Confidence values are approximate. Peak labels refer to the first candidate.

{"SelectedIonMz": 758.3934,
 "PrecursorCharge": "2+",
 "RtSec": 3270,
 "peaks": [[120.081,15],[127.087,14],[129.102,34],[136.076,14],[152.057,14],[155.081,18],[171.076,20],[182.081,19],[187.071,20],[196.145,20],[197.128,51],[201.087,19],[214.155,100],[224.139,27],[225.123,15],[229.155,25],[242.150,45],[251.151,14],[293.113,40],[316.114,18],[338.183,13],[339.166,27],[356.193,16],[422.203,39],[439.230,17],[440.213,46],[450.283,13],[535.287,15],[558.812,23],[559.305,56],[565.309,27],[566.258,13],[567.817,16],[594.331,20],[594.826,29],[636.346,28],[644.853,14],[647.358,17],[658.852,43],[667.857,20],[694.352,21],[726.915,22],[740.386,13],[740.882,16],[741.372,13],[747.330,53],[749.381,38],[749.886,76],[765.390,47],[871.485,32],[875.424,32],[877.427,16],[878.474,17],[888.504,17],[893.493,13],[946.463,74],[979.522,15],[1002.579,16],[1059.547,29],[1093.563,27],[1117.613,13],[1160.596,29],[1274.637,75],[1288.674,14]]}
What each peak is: {"y1": 182.081, "y6": 747.330, "y7": 875.424, "y8": 946.463, "y9": 1059.547, "y10": 1160.596, "y11": 1274.637, "b2": 242.150, "b3": 356.193, "b10++": 567.817, "b12++": 667.857, "y2-H2O": 293.113, "b2-H2O": 224.139, "b2-NH3": 225.123, "b3-H2O": 338.183, "b3-NH3": 339.166, "b4-H2O": 439.230, "b4-NH3": 440.213, "b8-H2O": 888.504, "b9-NH3": 1002.579, "b10-H2O++": 558.812, "b10-NH3++": 559.305, "b11-H2O++": 594.331, "b11-NH3++": 594.826, "b12-H2O++": 658.852, "a2": 214.155, "prec-H2O++": 749.381, "prec-NH3++": 749.886, "int(DA)": 187.071, "int(AE)": 201.087, "int(HI)": 251.151, "int(DAE)": 316.114, "int(IAKH)": 450.283, "imm Y": 136.076}
Sequence: QLNTIAKHIDAEY (prob. 99%)
Modified residues: none
Formula: C67H106N18O22
Mass error: -0.4 ppm
Organism: Homo sapiens
Neutral mass: 1514.772 Da
Residues whose order the peaks leave open: Q1-L2, H8-D10, A11-E12

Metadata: Sampled organism(s): Homo sapiens. The sample: extract: HLA-I bound peptides (immunoprecipitation). Enzyme field: none; sample not digested. Instrument: Orbitrap Fusion Lumos, HCD.